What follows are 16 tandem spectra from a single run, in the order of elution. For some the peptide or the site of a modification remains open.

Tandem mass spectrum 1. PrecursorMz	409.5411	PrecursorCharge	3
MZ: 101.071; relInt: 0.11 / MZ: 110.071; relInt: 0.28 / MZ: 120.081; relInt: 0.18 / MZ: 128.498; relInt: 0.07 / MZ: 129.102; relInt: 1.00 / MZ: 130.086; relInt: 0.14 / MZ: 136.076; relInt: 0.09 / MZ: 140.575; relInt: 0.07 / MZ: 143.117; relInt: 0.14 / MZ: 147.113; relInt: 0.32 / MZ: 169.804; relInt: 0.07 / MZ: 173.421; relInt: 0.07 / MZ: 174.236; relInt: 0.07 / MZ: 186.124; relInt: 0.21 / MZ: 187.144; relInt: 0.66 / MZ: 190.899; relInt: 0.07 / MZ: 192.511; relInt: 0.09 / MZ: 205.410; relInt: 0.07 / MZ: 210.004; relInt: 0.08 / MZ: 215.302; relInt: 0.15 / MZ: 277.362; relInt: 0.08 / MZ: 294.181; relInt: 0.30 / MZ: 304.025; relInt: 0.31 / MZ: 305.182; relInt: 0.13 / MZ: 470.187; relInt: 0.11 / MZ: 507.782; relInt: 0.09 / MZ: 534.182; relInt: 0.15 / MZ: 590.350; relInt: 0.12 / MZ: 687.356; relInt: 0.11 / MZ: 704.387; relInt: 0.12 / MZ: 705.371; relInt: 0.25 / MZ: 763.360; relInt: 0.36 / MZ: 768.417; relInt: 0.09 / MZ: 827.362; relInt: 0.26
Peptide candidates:
#1 KGVDGAM(+15.99)ELYK, probability 60%
Marked peaks:
y1	147.113
b2	186.124
y1-18	129.102
y1-17	130.086
immonium Y	136.076

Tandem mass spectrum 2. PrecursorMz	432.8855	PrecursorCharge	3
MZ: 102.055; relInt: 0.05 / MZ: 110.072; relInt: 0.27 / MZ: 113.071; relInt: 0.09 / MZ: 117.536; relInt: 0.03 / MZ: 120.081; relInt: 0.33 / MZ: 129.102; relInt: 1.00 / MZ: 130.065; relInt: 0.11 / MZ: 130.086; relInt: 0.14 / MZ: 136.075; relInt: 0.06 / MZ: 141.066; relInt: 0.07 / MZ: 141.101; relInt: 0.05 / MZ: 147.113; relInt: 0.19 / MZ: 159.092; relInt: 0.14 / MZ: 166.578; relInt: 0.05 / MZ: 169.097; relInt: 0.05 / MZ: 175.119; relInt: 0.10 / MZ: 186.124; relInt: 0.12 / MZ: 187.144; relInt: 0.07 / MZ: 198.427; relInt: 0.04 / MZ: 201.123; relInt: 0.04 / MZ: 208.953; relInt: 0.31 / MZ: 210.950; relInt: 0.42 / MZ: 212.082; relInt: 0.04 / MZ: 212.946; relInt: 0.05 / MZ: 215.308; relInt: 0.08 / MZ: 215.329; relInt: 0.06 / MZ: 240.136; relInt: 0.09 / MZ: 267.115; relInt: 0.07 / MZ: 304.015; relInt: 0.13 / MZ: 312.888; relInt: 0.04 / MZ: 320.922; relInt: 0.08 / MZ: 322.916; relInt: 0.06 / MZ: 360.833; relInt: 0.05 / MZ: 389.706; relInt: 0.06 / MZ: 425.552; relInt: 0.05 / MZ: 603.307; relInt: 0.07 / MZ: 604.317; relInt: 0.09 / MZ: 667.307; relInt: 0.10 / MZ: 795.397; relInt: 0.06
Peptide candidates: unassigned

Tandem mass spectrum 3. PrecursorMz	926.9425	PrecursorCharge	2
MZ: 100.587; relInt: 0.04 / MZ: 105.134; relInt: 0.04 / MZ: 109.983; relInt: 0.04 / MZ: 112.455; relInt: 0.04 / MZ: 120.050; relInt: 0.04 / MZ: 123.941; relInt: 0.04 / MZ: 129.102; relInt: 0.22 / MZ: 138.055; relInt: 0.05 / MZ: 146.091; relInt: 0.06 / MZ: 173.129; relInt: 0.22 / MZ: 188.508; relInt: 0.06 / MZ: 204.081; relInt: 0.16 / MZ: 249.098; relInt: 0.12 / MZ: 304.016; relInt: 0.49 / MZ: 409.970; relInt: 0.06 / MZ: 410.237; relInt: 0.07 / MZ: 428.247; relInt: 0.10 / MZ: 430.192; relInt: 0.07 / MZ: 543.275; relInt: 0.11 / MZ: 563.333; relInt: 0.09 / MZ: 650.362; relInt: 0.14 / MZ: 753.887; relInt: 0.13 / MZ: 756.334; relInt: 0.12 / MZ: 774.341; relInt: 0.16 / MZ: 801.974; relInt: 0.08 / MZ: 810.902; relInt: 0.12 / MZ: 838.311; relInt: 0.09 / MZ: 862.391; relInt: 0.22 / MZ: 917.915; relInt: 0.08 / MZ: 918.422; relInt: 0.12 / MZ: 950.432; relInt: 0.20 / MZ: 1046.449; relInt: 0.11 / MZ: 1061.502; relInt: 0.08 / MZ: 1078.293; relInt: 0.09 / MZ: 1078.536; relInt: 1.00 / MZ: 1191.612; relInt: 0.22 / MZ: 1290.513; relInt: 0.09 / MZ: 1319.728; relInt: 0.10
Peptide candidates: no reliable match

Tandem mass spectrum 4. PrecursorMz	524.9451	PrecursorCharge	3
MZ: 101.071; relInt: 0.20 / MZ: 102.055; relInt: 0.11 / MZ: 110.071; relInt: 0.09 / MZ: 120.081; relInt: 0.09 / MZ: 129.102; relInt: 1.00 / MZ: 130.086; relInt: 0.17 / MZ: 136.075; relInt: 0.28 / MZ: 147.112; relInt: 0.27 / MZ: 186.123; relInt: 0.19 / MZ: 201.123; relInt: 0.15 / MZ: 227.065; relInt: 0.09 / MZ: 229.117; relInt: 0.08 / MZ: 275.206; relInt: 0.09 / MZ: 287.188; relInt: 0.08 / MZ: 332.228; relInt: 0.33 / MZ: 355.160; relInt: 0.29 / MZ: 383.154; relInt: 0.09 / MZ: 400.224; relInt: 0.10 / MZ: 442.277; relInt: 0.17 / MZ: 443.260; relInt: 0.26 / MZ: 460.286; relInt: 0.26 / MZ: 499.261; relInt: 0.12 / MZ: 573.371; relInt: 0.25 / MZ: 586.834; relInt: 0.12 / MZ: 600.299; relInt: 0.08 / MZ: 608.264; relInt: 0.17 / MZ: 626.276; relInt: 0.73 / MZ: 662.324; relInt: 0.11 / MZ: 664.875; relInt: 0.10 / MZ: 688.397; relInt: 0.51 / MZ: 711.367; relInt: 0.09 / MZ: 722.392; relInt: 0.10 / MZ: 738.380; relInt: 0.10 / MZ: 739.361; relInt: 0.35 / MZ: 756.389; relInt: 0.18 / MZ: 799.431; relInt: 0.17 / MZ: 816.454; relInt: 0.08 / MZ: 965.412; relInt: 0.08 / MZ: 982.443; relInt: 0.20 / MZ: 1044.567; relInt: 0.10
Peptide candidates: unassigned

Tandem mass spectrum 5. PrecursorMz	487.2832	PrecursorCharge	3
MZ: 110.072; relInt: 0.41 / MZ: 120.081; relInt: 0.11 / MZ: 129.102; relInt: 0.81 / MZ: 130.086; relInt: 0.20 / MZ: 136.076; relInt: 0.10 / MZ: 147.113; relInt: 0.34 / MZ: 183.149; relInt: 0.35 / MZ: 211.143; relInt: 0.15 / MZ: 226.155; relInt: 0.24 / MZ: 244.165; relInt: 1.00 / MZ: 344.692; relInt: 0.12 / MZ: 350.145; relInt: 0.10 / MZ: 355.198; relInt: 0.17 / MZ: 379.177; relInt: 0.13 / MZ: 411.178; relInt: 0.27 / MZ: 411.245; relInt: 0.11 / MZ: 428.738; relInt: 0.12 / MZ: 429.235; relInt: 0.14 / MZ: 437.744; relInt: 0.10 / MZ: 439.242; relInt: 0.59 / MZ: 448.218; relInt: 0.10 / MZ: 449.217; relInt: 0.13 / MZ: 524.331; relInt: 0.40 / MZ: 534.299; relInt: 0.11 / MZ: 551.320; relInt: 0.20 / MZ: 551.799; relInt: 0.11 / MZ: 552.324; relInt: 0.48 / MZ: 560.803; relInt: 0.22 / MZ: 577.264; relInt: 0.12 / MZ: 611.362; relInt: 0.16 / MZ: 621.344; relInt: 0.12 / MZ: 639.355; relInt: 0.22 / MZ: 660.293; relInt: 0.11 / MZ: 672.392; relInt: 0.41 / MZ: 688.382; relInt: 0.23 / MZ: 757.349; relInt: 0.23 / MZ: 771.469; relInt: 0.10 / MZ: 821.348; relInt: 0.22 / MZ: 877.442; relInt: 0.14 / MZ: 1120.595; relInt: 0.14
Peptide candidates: none found
Part of the spectrum fits: RPAGGISPM(+15.99)EWDK [z=3] - y1 147.113, b5 439.242, y3 448.218, b6 552.324, y4 577.264, b7 639.355, y6 821.348

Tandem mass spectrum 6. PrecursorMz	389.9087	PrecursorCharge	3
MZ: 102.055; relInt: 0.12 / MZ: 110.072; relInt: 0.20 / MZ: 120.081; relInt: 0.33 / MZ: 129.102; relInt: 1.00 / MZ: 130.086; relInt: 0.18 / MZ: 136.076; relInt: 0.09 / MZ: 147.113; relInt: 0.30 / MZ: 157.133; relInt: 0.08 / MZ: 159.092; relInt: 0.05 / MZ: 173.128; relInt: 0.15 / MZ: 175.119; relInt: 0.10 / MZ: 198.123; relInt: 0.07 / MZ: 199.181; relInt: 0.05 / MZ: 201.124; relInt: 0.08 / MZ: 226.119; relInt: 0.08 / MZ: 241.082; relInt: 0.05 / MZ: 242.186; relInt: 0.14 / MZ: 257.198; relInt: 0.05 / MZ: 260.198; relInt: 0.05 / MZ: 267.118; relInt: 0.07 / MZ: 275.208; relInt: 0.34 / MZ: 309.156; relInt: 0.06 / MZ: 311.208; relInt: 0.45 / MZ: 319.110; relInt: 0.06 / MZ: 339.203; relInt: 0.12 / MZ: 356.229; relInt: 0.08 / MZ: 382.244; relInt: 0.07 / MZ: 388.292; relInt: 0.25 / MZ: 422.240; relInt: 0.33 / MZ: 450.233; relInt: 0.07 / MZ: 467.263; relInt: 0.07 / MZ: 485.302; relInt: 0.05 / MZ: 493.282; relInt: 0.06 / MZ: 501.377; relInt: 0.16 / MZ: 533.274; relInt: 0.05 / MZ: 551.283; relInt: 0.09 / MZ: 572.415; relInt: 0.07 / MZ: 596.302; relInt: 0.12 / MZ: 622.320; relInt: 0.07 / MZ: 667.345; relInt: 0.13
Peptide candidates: no confident match

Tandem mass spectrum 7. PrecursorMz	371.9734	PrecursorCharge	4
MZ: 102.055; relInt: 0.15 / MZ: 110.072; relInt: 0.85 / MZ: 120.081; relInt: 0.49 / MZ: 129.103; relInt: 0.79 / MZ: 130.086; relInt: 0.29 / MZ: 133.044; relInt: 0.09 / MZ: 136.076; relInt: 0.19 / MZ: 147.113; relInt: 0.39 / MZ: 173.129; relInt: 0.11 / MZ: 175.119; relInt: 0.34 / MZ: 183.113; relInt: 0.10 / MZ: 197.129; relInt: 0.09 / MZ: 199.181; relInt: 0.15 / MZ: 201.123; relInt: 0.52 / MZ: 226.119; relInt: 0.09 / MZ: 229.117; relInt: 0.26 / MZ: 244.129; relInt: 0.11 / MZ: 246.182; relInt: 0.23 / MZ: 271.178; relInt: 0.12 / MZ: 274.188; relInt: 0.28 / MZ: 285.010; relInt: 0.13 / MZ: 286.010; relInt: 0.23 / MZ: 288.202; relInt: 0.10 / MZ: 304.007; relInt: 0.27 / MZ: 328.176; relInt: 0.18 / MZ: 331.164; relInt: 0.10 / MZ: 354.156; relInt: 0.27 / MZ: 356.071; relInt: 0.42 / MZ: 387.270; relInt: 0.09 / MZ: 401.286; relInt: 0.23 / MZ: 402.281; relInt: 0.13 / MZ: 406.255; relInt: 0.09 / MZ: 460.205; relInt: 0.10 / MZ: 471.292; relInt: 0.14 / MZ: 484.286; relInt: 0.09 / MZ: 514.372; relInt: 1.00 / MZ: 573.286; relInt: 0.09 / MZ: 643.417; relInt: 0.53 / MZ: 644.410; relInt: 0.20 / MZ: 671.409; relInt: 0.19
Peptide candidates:
#1 TSNNALLKEIILR, probability 75%
Marked peaks:
y1	175.119
y2	288.202
y3	401.286
y4	514.372
y5	643.417
y2-17	271.178
immonium E	102.055

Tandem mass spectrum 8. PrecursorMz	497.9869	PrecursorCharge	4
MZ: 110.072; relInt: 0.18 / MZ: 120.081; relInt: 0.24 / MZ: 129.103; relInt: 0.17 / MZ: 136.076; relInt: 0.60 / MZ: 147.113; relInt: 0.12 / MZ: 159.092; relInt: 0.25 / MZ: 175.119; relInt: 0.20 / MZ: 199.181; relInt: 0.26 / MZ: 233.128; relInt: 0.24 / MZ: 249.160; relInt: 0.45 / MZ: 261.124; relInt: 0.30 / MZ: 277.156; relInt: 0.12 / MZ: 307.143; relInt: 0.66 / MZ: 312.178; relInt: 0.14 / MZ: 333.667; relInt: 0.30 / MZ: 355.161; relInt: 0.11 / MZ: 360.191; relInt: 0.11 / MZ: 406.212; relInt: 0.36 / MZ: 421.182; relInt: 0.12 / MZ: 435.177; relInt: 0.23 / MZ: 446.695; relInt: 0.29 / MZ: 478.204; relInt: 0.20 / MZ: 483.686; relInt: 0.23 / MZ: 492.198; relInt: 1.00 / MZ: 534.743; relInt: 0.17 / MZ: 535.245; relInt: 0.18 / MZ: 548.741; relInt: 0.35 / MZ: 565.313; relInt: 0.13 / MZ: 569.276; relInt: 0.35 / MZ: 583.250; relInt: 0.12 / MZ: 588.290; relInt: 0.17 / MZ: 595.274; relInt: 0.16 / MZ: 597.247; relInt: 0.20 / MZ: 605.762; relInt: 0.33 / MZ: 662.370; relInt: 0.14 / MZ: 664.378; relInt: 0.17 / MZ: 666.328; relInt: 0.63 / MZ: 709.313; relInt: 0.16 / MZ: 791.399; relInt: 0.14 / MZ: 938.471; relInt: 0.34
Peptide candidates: no confident match

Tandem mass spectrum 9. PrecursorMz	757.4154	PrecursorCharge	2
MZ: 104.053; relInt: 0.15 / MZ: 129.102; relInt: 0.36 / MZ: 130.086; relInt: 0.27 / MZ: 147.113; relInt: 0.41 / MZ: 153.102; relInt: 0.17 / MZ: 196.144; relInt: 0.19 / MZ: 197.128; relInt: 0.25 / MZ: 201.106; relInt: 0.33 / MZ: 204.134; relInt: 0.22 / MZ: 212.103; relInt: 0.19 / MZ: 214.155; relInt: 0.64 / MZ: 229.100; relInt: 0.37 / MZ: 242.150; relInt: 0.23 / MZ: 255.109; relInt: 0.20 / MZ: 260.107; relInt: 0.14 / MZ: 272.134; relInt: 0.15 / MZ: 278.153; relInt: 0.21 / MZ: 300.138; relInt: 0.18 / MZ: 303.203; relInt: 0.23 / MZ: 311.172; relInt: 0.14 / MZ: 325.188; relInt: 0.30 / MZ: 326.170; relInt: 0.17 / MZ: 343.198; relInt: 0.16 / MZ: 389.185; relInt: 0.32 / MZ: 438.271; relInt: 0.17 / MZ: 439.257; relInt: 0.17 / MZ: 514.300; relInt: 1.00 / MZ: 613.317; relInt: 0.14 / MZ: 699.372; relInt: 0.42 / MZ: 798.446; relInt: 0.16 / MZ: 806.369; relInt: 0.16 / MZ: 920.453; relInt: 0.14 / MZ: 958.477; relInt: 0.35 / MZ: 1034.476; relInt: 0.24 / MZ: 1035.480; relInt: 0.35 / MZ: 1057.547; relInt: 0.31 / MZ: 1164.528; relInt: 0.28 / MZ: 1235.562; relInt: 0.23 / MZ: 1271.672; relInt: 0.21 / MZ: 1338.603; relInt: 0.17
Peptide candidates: unidentified

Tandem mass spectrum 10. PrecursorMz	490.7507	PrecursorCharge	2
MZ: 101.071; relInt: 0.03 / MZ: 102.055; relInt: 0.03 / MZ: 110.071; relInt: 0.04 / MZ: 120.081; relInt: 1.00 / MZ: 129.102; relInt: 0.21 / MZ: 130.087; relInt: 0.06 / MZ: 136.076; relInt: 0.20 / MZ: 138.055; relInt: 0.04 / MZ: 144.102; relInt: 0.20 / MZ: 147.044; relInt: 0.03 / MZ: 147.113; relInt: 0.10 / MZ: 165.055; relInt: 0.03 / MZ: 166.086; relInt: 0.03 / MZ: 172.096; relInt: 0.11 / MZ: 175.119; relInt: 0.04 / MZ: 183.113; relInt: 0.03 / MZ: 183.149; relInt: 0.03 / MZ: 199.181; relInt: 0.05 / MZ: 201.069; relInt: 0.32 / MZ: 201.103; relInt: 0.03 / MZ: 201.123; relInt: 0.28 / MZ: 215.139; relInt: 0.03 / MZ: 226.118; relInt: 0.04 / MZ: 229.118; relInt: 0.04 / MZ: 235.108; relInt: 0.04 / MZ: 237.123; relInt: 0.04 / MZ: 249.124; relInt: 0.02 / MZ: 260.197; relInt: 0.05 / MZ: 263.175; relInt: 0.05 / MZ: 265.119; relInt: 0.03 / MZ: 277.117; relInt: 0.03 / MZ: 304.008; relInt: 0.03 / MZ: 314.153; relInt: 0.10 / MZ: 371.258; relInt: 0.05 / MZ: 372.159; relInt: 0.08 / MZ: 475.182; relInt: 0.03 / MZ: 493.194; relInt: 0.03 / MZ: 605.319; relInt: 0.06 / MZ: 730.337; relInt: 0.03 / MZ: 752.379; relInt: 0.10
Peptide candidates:
#1 DLFESIEK, probability 45%
Marked peaks:
y1	147.113
y5	605.319
y6	752.379
b2	229.118
y1-18	129.102
y1-17	130.087
a2	201.123
FE-28 internal	249.124
FE internal	277.117
immonium E	102.055
immonium F	120.081

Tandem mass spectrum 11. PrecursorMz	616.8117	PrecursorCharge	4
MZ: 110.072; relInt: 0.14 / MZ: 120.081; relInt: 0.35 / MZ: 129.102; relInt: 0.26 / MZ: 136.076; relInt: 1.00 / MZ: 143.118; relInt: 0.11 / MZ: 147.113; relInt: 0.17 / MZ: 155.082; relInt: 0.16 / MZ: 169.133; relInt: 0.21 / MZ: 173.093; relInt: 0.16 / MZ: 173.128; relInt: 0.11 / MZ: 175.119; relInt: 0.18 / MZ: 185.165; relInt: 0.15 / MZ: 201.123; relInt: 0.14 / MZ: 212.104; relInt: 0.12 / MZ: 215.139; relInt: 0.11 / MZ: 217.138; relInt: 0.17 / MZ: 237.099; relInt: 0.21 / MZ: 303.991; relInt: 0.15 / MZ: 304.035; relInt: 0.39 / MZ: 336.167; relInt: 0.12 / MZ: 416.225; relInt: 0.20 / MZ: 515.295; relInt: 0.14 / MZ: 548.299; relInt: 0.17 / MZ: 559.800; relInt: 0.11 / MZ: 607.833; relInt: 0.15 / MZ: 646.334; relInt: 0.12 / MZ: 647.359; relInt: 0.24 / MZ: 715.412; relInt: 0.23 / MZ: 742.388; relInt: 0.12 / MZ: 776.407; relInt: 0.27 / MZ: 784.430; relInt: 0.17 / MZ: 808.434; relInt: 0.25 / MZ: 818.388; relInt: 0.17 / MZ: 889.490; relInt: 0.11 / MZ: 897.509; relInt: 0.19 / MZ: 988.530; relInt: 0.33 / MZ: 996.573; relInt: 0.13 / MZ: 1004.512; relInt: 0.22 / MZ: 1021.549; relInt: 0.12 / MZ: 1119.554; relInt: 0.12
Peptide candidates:
#1 EAYGITHAYVINQDLEVMNKR, probability 90%
Error: -1.6 ppm
Marked peaks:
y1	175.119
y4	548.299
y5	647.359
y6	776.407
y7	889.490
y8	1004.512
a2	173.093
immonium H	110.072
immonium Y	136.076

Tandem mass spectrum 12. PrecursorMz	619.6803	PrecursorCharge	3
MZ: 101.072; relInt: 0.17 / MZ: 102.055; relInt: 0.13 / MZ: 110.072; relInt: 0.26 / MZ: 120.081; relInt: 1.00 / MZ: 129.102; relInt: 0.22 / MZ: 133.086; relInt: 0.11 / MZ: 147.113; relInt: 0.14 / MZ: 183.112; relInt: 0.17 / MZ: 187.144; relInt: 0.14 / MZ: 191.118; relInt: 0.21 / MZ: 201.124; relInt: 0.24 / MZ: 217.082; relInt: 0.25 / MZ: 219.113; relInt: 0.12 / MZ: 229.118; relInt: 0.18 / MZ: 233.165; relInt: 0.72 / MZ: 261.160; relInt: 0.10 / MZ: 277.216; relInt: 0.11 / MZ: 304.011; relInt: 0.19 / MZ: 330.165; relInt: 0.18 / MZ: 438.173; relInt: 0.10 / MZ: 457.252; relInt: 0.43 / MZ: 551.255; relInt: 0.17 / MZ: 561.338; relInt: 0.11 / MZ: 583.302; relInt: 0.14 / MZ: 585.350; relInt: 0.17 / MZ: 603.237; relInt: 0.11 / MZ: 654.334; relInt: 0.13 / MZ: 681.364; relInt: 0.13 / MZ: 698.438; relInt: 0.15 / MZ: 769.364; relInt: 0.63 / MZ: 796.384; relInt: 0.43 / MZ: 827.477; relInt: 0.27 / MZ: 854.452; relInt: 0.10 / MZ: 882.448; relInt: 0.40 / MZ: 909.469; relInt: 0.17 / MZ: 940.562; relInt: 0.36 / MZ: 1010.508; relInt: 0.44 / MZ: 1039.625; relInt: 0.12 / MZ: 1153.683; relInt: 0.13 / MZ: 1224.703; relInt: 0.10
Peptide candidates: unidentified

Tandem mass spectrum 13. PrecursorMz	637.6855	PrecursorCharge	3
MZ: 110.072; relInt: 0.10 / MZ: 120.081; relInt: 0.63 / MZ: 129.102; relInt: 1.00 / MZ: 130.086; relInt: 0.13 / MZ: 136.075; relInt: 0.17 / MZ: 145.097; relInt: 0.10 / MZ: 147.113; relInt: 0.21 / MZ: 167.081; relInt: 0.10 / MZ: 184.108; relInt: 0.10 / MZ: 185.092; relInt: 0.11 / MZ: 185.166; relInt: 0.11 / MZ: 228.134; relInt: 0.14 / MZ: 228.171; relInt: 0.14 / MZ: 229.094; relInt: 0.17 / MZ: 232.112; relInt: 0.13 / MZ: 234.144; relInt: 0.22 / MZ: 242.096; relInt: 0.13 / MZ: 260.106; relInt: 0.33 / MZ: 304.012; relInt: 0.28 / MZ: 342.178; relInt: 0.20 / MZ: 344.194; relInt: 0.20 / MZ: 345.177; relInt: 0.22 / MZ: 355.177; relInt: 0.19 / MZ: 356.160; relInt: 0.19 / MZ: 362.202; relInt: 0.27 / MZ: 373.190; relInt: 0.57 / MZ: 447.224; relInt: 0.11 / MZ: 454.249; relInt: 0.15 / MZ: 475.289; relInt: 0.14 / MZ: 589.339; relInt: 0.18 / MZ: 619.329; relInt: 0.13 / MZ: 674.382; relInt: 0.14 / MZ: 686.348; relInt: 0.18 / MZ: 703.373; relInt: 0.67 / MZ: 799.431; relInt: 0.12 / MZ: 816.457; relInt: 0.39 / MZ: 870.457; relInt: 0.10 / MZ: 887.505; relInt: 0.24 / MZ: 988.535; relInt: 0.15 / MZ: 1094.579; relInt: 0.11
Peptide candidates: unknown

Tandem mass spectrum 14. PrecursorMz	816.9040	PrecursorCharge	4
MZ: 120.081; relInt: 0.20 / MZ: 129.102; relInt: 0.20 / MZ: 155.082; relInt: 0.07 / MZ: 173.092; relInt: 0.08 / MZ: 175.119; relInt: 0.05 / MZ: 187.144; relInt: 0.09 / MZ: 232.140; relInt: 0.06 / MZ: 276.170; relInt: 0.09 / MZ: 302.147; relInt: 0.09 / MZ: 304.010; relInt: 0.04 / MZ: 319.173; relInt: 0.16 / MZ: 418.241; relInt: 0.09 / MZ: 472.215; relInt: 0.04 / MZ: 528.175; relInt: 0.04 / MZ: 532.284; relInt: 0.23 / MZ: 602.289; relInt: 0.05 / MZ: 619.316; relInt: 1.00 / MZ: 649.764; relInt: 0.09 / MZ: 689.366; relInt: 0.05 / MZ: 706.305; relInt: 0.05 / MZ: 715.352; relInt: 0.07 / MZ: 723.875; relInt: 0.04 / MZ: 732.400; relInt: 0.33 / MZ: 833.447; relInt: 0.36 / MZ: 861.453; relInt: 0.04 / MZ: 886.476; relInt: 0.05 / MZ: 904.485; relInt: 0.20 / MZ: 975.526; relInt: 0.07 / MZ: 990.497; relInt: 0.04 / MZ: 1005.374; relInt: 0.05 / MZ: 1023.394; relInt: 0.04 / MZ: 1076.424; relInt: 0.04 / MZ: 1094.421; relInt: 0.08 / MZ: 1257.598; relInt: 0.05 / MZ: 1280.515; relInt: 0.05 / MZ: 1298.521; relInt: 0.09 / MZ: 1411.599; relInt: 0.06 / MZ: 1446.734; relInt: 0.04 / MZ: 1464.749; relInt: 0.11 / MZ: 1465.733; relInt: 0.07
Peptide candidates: unassigned

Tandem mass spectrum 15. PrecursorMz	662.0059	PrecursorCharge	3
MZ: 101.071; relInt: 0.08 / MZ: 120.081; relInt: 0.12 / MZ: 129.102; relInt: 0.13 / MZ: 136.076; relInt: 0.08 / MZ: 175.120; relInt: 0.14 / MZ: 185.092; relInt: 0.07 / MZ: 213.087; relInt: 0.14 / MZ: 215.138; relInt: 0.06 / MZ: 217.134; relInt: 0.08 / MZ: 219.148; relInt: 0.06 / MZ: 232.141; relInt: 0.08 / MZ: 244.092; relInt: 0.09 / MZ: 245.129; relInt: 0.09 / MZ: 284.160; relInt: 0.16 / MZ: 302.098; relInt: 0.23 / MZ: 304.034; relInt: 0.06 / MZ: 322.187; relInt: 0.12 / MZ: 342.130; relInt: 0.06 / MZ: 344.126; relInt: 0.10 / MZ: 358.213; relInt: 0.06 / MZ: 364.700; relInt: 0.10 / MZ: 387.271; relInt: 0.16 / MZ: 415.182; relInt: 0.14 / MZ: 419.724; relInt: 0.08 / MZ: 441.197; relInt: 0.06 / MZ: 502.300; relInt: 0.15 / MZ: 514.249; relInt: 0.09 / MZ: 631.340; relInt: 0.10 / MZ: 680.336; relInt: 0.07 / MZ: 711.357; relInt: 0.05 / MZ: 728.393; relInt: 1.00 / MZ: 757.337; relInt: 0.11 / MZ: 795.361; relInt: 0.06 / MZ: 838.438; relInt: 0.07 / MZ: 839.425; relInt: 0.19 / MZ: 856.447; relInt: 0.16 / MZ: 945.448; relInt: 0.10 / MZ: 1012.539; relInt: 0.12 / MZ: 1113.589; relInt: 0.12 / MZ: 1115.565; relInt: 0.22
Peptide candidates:
#1 TDARDIVVSGTNISSTGYK, probability 55%
Marked peaks:
y10^2	514.249
b11	1115.565
y1-18	129.102
immonium Y	136.076

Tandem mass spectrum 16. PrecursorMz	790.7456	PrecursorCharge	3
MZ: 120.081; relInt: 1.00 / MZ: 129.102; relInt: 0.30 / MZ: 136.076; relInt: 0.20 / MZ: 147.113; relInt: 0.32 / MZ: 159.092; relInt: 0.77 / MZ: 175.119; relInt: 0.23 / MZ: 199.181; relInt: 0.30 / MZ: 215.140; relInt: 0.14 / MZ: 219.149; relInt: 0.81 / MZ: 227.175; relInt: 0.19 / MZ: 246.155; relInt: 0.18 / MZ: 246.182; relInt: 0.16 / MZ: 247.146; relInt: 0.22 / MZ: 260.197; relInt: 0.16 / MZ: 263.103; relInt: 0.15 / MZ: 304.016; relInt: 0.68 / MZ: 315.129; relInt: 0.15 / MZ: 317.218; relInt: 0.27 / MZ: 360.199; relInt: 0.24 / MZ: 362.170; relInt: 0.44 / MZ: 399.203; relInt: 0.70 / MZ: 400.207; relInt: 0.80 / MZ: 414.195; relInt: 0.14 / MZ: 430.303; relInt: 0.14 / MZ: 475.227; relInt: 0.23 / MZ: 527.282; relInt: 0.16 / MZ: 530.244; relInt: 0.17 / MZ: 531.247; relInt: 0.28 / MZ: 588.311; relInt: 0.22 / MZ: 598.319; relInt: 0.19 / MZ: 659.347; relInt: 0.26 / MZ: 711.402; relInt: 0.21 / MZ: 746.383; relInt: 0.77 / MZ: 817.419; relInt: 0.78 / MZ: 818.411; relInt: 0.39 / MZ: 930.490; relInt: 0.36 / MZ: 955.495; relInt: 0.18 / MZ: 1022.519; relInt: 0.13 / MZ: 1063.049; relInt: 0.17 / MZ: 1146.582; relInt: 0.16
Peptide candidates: unidentified

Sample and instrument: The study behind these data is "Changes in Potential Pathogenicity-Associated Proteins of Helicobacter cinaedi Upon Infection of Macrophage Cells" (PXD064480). Sample organism: Helicobacter cinaedi CCUG 18818 = ATCC BAA-847. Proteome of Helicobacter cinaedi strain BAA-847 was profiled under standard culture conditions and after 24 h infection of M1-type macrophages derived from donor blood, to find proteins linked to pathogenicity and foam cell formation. Experimental condition: strain: ATCC BAA-847. Peptides were produced with trypsin as the protease. Recorded on Q Exactive HF.